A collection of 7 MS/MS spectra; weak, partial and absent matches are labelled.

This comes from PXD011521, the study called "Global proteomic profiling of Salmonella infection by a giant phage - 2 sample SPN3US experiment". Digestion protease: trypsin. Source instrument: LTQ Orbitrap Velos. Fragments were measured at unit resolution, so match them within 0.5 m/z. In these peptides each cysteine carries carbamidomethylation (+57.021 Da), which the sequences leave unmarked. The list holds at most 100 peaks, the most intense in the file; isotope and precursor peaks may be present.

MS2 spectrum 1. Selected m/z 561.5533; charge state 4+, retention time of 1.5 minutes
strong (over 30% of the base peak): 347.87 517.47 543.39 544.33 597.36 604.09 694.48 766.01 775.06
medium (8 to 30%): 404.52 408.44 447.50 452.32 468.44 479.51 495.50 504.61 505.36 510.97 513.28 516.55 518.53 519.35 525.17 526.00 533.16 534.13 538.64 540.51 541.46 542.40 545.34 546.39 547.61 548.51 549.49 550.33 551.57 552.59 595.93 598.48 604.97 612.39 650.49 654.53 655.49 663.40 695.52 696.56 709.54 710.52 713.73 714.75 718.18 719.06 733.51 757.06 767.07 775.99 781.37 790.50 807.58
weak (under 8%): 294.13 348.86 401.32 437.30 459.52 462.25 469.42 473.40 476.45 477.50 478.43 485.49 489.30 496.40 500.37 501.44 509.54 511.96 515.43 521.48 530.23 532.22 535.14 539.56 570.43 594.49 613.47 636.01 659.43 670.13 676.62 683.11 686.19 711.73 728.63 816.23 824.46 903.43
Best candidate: FTSYIGM[Oxidation]GYTAVQLPPVILR at M+1
How sure: 99%
Chemical formula: C105H164N24O28S
Explained intensity: 31%
Residues the ladder does not order: F1-I5, G6-Y9, T10-V12, I18-R20
What each peak is:
- 347.87: y6++
- 401.32: y3
- 500.37: y4
- 597.36: y5
- 598.48: y5 isotope
- 604.09: y11++
- 612.39: b5
- 613.47: b5 isotope
- 654.53: b12++
- 694.48: y6
- 695.52: y6 isotope
- 766.01: b14-H2O++
- 775.06: b14++
- 807.58: y7

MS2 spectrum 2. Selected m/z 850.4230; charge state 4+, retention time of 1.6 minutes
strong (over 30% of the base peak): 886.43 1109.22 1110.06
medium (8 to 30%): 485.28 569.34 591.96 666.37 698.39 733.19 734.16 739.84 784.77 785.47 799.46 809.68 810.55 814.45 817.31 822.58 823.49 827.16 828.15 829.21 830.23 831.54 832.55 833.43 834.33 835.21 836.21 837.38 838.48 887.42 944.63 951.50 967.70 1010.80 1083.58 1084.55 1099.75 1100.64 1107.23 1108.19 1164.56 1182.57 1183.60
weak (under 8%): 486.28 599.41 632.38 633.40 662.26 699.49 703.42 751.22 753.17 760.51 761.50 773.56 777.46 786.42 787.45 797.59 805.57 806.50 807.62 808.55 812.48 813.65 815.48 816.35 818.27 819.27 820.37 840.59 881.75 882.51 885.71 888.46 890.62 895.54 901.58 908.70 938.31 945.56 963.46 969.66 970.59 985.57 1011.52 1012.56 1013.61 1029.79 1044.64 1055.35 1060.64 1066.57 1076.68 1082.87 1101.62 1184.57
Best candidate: AVVEGLEGTLNVPVSDTVNW[Trp->Kynurenin]TNNVTYM[Oxidation]LQSK
How sure: 35%
What each peak is:
- 569.34: b6
- 698.39: b7
- 699.49: b7 isotope
- 785.47: y6
- 786.42: y6 isotope
- 832.55: b17-H2O++
- 886.43: y7
- 887.42: y7 isotope
- 951.50: b10-H2O
- 967.70: y16++
- 985.57: y8
- 1066.57: b11-NH3
- 1083.58: b11
- 1084.55: b11 isotope
- 1109.22: y19++
- 1182.57: b12
- 1183.60: b12 isotope

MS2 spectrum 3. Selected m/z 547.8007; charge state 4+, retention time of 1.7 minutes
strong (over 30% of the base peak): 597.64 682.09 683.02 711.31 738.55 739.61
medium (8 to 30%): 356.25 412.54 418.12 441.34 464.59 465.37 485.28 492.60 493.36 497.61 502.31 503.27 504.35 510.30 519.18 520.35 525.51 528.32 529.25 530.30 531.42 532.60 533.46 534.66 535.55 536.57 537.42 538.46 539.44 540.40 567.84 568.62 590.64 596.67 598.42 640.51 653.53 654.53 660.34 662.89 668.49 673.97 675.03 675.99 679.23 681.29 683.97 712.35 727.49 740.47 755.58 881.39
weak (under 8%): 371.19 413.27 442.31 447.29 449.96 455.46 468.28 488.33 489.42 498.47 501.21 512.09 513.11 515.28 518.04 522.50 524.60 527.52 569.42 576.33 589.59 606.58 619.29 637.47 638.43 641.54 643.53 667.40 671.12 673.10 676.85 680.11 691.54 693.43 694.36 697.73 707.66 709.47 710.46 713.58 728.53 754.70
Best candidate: unidentified

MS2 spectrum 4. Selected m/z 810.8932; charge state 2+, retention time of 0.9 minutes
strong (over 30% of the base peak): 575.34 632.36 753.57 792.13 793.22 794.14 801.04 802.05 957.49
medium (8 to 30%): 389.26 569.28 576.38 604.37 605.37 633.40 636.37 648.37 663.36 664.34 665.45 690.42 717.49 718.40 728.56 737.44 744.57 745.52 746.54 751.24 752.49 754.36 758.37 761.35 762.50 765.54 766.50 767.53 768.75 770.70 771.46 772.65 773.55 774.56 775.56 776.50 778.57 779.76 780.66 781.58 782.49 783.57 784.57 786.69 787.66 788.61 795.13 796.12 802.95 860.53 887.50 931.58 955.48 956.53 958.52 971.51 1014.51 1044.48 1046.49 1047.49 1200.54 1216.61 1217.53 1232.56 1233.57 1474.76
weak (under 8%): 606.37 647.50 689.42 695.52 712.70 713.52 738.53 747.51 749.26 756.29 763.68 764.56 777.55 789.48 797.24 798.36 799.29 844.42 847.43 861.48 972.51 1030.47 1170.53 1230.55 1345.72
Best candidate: DRFNVP[Oxidation]VSDADIEK
How sure: 70%
What each peak is:
- 389.26: y3
- 575.34: y5
- 576.38: y5 isotope
- 604.37: a5
- 632.36: b5
- 633.40: b5 isotope
- 690.42: y6
- 717.49: a6
- 753.57: y13++
- 844.42: b7
- 931.58: b8
- 971.51: y9-H2O
- 1046.49: b9
- 1047.49: b9 isotope
- 1232.56: b11
- 1233.57: b11 isotope
- 1345.72: b12
- 1474.76: b13

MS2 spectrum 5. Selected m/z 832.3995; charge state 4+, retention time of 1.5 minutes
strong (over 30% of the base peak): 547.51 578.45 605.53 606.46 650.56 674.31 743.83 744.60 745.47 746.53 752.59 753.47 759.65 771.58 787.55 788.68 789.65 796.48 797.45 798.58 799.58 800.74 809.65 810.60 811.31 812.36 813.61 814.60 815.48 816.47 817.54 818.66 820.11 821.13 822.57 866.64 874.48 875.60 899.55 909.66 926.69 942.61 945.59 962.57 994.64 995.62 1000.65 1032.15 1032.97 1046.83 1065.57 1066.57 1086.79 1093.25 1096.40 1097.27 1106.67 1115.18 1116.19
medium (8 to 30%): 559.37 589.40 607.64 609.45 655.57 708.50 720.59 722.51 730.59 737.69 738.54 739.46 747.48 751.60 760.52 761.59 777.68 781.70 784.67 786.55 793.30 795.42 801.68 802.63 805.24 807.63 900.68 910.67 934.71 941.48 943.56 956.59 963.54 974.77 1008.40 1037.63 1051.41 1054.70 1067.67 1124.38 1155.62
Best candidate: no peptide assigned

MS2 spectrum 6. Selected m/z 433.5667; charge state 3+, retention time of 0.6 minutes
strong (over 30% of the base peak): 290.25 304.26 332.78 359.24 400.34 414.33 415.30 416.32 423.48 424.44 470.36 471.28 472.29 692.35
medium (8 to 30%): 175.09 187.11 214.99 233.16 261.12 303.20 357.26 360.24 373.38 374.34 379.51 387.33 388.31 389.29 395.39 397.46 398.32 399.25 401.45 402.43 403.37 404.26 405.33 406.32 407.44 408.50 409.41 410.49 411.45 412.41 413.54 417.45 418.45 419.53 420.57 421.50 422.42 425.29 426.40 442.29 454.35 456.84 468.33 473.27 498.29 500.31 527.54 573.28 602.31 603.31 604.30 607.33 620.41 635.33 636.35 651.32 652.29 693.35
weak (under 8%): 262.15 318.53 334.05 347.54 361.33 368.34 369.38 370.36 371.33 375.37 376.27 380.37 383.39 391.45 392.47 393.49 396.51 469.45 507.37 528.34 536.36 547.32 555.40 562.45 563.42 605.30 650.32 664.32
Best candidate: RQ[Deamidated]ALHGYLPSR
How sure: 98%
Chemical formula: C57H91N19O16
Explained intensity: 40%
Residues the ladder does not order: R1-Q2, P9-S10
What each peak is:
- 175.09: y1
- 304.26: b5++
- 332.78: b6++
- 357.26: b3
- 359.24: y3
- 360.24: y3 isotope
- 414.33: b7++
- 415.30: y7++
- 470.36: b4
- 471.28: b4 isotope
- 472.29: y4
- 473.27: y4 isotope
- 507.37: y9++
- 607.33: b5
- 635.33: y5
- 636.35: y5 isotope
- 664.32: b6
- 692.35: y6
- 693.35: y6 isotope

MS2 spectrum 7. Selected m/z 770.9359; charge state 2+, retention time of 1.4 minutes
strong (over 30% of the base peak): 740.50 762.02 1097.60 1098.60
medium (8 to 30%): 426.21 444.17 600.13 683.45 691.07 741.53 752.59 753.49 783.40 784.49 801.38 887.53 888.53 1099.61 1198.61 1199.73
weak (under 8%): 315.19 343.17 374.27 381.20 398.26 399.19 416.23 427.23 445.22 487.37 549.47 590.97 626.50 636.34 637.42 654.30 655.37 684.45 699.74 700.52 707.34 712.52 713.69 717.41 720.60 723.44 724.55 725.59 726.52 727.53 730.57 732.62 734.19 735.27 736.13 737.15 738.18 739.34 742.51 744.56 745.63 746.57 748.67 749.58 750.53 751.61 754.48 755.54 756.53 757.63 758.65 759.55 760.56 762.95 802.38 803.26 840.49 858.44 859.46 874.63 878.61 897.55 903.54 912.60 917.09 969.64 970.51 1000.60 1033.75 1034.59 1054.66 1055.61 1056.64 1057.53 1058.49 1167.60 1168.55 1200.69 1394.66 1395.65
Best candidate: AAGE[Methyl]TPLFGPVLNIK
How sure: 85%
Chemical formula: C72H117N17O20
Explained intensity: 63%
Residues the ladder does not order: A1-E4, P10-V11, N13-I14
What each peak is:
- 315.19: a4
- 343.17: b4
- 374.27: y3
- 416.23: a5
- 426.21: b5-H2O
- 427.23: b5-H2O isotope
- 444.17: b5
- 445.22: b5 isotope
- 487.37: y4
- 600.13: y11++
- 636.34: b7-H2O
- 654.30: b7
- 655.37: b7 isotope
- 683.45: y6
- 684.45: y6 isotope
- 691.07: y13-H2O++
- 723.44: y7-NH3
- 740.50: y7
- 741.53: y7 isotope
- 762.02: precursor-H2O++
- 783.40: b8-H2O
- 784.49: b8-H2O isotope
- 801.38: b8
- 802.38: b8 isotope
- 858.44: b9
- 859.46: b9 isotope
- 887.53: y8
- 888.53: y8 isotope
- 1000.60: y9
- 1054.66: b11
- 1097.60: y10
- 1098.60: y10 isotope
- 1167.60: b12
- 1168.55: b12 isotope
- 1198.61: y11
- 1199.73: y11 isotope
- 1394.66: b14